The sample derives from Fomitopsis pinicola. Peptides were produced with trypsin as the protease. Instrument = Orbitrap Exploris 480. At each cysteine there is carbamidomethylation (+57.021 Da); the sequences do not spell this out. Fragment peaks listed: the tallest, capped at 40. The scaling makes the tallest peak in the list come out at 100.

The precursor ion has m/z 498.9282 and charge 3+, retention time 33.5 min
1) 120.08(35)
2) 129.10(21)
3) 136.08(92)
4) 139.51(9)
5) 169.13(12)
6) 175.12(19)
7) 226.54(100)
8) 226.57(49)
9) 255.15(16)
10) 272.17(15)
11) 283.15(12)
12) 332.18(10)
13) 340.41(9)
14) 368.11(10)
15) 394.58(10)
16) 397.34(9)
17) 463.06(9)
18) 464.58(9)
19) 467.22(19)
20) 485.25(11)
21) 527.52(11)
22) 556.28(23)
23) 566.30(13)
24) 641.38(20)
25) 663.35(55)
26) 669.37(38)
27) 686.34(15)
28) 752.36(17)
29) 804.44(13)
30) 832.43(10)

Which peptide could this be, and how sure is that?
#1 RAQEALYPVYER: secure

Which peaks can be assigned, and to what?
175.12: y1+
467.22: y3+
566.30: y4+
663.35: y5+
332.18: y5++
485.25: b4+
556.28: b5+
669.37: b6+
832.43: b7+
136.08: Imm-Y

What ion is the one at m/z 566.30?
That peak, m/z 566.30, is y4+: the last 4 residues (VYER), charge 1+.

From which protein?
Nucleosome assembly protein (FOMPIDRAFT_1024329, S8FBV3, Fomitopsis schrenkii), residues 50 to 61.

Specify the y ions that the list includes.
y1, y3, y4 and y5.